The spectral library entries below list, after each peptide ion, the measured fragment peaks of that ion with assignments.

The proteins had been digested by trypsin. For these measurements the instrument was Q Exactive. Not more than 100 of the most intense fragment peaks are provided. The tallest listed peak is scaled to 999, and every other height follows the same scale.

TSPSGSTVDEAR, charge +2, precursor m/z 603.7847
84.0820 17
86.0977 21
96.8357 31
116.0717 17
123.9896 30
129.1035 32
157.0983 105
161.0932 131 a2
175.1201 72 y1
185.0936 172
189.0888 111 b2
210.0267 999
212.0229 26
230.0088 135
242.1148 24 internal PSG
243.1368 22
246.1581 78 y2
249.9890 151
262.9831 26
267.9998 160
296.9289 22
325.2741 66
331.0102 110
338.9837 276
349.0214 57
364.9992 24
366.9161 26
375.2006 73 y3
378.9021 121
383.0107 361
393.1994 73
393.7355 101
393.9107 33
394.1942 296
396.9105 33
398.8895 109
411.9234 57
423.8697 24
424.9039 32
435.9317 71
439.9123 46
441.9838 27
459.0088 89
467.8926 66
485.9075 23
490.2317 23 y4
500.7379 77 y10-H2O²⁺
509.7473 789 y10²⁺
511.9197 73
529.9254 30
553.2606 33 y11²⁺
690.3463 109 y6
777.3740 61 y7
787.4361 316
834.3989 273 y8
903.4124 31 y9-H2O
921.4323 352 y9
931.4116 29
1018.4783 219 y10
Conf.: very likely

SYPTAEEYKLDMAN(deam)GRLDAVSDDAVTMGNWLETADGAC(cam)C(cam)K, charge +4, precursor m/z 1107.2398
307.1441 192 y2
339.2050 53
467.1776 453 y3
502.2317 116 b5-H2O
528.2317 50 internal PTAEE
538.2157 104 y4
595.2364 564 y5
710.2618 493 y6
765.0230 118
765.3549 203
780.3669 166
781.2947 440 y7
788.7021 52
827.4670 395
849.4022 54
851.4025 241
859.5024 129
882.3478 799 y8
926.5428 53
932.7615 55
939.4375 170
964.4816 144
971.5257 97
988.4751 110
993.3791 202 y9-H2O
1011.3900 999 y9
1018.4736 141
1040.4807 99
1040.7240 54
1040.9634 162
1041.2053 117
1095.8376 52
1099.5355 100
1101.5088 140 b30³⁺
1101.8353 359 b30³⁺+i
1102.9906 148 prec-NH3⁴⁺
1103.2384 259 prec-NH3⁴⁺+i
1103.4948 240 prec-NH3⁴⁺+2i
1113.0400 50
1113.5251 212 b20²⁺
1124.2095 80
1124.4753 940 y10
1126.4674 160
1147.0273 110
1147.5447 100
1148.0165 92 b21-H2O²⁺
1157.5452 50
1182.5704 261 b10
1183.0411 191
1206.6196 112
1214.5728 119 b22²⁺
1215.0543 101
1223.0844 52
1232.0961 208
1233.5709 195
1263.5876 52
1272.0864 205 b23²⁺
1283.0966 117
1297.5946 115 b11
1307.1005 54
1307.6019 482 b24²⁺
1310.5619 224 y11
1329.6461 85
1330.6329 86
1334.6722 262
1346.6780 207
1347.6559 229
1348.6484 245
1349.1277 135
1356.6360 82
1357.1337 350 b25²⁺
1387.6411 55
1398.6527 249 b26-H2O²⁺
1407.1024 74
1407.6464 247 b26²⁺
1424.6305 117
1425.6141 111
1433.6589 158
1447.7402 121
1464.6293 138 b27-NH3²⁺
1471.7834 256
1472.7853 328
1473.1685 85 b27²⁺
1473.7368 150
1481.6316 327 y13
1501.6908 122 b28²⁺
1502.1593 51
1548.8103 246
1551.1514 50
1554.8282 55
1558.7029 350 b29²⁺
1612.6750 97 y14
1614.6925 214 b14
1626.8761 53
1685.8527 110
1695.8671 156
1713.7125 130 y15
1847.9009 96
1848.9435 178
1849.9224 120
Conf.: very likely